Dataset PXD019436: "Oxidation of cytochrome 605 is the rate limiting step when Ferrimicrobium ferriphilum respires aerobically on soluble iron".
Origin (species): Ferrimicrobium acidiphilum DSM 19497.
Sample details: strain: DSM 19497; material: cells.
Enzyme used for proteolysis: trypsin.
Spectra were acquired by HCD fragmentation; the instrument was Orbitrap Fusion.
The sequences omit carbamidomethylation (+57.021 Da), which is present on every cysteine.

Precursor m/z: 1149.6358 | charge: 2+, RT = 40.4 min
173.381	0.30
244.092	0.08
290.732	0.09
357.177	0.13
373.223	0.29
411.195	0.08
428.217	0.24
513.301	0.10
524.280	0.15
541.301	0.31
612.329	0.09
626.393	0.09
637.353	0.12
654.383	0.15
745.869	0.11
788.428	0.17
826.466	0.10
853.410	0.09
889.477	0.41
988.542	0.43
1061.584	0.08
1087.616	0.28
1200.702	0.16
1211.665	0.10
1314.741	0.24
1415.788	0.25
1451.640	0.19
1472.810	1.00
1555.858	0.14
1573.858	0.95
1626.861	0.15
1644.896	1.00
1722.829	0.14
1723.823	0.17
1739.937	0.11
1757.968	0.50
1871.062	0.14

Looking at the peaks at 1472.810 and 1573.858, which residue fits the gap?
Gap: 101.048 | Match: threonine (T) | Residue mass: 101.048

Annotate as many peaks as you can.
m/z 373.223: y3 +PTR
m/z 788.428: y7
m/z 889.477: y8 +T
m/z 988.542: y9 +V
m/z 1087.616: y10 +V
m/z 1200.702: y11 +L
m/z 1314.741: y12 +N
m/z 1415.788: y13 +T
m/z 1472.810: y14 +G
m/z 1573.858: y15 +T
m/z 1644.896: y16 +A
m/z 1757.968: y17 +L
m/z 1871.062: y18 +L
m/z 428.217: b4
m/z 541.301: b5 +L
m/z 654.383: b6 +L
m/z 826.466: b8 +AT
m/z 1211.665: b12
m/z 1555.858: y15-H2O
m/z 637.353: b6-NH3
m/z 513.301: a5
m/z 626.393: a6
m/z 244.092: int. NE
m/z 357.177: int. NEL

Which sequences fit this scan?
{"LANELLATGTNLVVTSNTLPTR": "high, 99%"}

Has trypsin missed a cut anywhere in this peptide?
None present.

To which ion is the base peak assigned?
m/z 1644.896 is labelled y16, which refers to the last 16 residues (ATGTNLVVTSNTLPTR), charge 1+.

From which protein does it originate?
AFG1-like ATPase (FEAC_00760, A0A0D8FYH3), residues 176 to 197.

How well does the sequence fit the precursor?
Computed m/z 1149.6368, giving -0.9 ppm error.